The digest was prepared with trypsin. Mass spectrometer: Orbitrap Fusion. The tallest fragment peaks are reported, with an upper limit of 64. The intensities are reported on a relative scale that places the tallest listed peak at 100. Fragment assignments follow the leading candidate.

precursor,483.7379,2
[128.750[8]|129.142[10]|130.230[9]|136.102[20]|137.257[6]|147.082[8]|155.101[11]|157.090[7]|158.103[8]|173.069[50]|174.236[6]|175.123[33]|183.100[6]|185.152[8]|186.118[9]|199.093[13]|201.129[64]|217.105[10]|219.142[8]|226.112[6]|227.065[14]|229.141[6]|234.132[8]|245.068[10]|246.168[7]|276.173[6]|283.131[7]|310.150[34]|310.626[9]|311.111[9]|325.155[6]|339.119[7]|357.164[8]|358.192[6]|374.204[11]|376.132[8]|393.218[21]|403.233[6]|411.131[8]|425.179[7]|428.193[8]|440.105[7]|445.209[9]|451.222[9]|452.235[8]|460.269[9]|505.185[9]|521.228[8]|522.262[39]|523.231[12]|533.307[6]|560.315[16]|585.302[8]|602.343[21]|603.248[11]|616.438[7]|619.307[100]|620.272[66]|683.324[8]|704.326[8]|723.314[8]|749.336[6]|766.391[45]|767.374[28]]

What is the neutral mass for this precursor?
Mass (neutral) 965.461 Da, computed as (m/z − 1.00728) × 2.

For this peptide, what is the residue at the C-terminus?
Residue: arginine (R).

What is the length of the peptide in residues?
Length: 8 residues.

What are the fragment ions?
619.307 -> y5+, 766.391 -> y6+, 522.262 -> y4+, 175.123 -> y1+, 393.218 -> y3+, 445.209 -> b4+, 749.336 -> y6-NH3+

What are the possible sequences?
AEFPEFAR
Posterior probability: 99%
Next best: none in contention